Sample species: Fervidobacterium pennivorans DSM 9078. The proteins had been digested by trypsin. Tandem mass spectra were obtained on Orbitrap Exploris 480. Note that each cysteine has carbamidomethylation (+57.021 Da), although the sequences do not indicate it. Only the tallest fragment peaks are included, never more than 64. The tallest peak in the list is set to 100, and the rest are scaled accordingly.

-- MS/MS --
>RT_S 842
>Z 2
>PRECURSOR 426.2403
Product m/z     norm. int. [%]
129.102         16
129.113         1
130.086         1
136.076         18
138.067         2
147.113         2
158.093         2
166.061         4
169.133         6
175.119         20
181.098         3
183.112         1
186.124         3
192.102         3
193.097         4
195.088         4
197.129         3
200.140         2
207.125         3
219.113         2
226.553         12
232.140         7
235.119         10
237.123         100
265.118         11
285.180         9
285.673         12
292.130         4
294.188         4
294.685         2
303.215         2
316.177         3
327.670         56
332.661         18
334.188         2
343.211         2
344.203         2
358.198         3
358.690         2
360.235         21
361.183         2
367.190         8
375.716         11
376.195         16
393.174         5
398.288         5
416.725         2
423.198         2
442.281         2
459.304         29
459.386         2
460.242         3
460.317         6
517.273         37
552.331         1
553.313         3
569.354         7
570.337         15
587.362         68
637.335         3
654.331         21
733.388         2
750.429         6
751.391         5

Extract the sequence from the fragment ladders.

Precursor m/z 426.2403 at 2+ works out to 850.466 Da neutral mass.

Starting from water plus a proton (19.018), the y series reads from the C-terminus:
y1 175.119: +156.101 = R
y2 303.215: +128.096 = K
y3 360.235: +57.020 = G
y4 459.304: +99.069 = V
y5 587.362: +128.058 = Q
y6 750.429: +163.067 = Y
Last y ion to MH+: 101.04 = T

From a start of one proton (1.007), the b ions read from the N-terminal end:
b2 265.118: +264.111 = possibly T + Y
b3 393.174: +128.056 = Q

The match is TYQVGKR (calculated mass 850.466 Da).

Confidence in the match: firm, 99%
Peak labels:
m/z 129.113: immonium R
m/z 136.076: immonium Y
m/z 158.093: y1-NH3
m/z 175.119: y1
m/z 186.124: int GK
m/z 237.123: a2
m/z 265.118: b2
m/z 285.673: y5-NH3^2
m/z 292.130: int YQ
m/z 294.188: y5^2
m/z 303.215: y2
m/z 343.211: y3-NH3
m/z 360.235: y3
m/z 375.716: y6^2
m/z 393.174: b3
m/z 442.281: y4-NH3
m/z 459.304: y4
m/z 570.337: y5-NH3
m/z 587.362: y5
m/z 750.429: y6